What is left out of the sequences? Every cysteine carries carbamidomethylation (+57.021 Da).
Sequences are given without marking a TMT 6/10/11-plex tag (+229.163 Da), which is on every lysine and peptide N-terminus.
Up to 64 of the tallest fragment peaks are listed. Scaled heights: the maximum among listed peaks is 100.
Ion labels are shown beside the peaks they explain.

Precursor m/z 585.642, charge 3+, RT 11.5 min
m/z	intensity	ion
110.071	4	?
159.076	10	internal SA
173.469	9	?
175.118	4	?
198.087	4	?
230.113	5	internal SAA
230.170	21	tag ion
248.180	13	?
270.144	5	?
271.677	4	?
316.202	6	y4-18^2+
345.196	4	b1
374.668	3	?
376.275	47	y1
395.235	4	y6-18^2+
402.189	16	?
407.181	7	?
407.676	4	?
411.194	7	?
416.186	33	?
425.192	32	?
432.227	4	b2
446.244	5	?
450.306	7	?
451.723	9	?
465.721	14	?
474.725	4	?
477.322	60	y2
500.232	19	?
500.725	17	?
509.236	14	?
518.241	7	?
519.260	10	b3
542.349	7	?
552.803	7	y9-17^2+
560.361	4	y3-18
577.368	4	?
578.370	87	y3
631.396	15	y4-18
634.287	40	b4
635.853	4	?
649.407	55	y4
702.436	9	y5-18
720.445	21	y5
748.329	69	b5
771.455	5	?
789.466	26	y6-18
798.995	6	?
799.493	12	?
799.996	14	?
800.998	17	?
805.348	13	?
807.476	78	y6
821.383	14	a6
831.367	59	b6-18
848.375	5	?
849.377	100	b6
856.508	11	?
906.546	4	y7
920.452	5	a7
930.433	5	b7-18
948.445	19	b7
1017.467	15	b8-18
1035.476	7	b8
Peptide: DSSDNTVSAATTK
Conf.: firm
Next best: none
Modifications: only the fixed ones
Molecular formula: C66[13C]8H125N17[15N]2O29
Monoisotopic mass: 1753.9100 Da
Share of listed intensity explained: 71%
Cleavages seen: 12 of 12
Source protein: GYF domain-containing protein (CTHT_0064880, G0SG34)
Observed mass: 1753.904 Da
Order not fixed by the main ion series: none

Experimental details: The sample derives from Thermochaetoides thermophila. Sample details: strain: CGMCC 3.17990; material: mycelium; medium: CCM medium; time: 3 days growth; temperature: 30, 50 and 55 °C mixed in one TMT set; fraction: 7. The protease here was trypsin. Instrument used: Q Exactive Plus. Fragmentation used: HCD.